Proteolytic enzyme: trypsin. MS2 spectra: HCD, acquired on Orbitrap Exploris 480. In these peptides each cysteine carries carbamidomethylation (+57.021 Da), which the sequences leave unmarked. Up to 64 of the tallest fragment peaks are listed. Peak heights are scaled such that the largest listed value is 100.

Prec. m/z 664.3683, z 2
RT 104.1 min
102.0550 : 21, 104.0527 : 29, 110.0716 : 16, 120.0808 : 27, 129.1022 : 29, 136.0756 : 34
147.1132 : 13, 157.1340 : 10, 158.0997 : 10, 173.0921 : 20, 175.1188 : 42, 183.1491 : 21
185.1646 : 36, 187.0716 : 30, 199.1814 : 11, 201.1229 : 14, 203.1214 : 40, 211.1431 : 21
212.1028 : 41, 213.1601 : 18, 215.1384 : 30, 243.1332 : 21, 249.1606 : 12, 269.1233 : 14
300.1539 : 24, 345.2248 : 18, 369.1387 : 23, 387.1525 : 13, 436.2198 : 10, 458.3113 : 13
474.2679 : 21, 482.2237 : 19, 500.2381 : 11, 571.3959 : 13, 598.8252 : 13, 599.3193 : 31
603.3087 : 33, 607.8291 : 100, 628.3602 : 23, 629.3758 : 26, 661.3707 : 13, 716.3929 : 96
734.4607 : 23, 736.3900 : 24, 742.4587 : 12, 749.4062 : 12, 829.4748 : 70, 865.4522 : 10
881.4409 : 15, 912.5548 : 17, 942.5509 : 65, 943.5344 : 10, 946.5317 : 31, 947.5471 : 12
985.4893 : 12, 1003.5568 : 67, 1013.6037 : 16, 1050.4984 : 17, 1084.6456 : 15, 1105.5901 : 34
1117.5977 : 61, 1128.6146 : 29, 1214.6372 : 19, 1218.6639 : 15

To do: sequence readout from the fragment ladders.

The precursor m/z of 664.3683 at charge 2+ translates to a neutral mass of 1326.722 Da.

y series read C-terminus first; origin at water plus a proton (19.018):
y1 175.1188: +156.1010 = R
y3 345.2248: +170.1060 = a gap, perhaps A + V, or G + L/I
y4 458.3113: +113.0865 = L/I
y5 571.3959: +113.0846 = L/I
y6 734.4607: +163.0648 = Y
y8 946.5317: +212.0710 = a gap, perhaps D + P
y9 1003.5568: +57.0251 = G
y10 1117.5977: +114.0409 = N
y11 1214.6372: +97.0395 = P
MH+ minus the last y ion: 113.09 = L/I

From these steps alone: LPNG<gap 212.0710>YLL<gap 170.1060>R. I and L are not distinguished.

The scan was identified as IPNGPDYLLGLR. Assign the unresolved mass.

212.0710 Da is PD, whose residues add up to 212.080.
170.1060 Da is GL, whose residues add up to 170.106.
Its calculated mass is 1326.730 Da, and the precursor gives 1326.722.

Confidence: confident
Fragment annotation:
ion	m/z
imm Y	136.08
y(1)+	175.12
a(2)+	183.15
b(2)+	211.14
int(PNG)	269.12
y(3)+	345.22
y(4)+	458.31
y(5)+	571.40
y(11)-H2O++	598.83
y(11)-NH3++	599.32
y(11)++	607.83
y(6)+	734.46
y(8)+	946.53
y(9)+	1003.56
y(10)+	1117.60
y(11)+	1214.64
Likely co-fragmented peptide: EAGELILEAVER [z=2] - b(4)+ 387.15, y(4)+ 474.27, b(5)+ 500.24, y(5)+ 603.31, y(6)+ 716.39, y(7)+ 829.47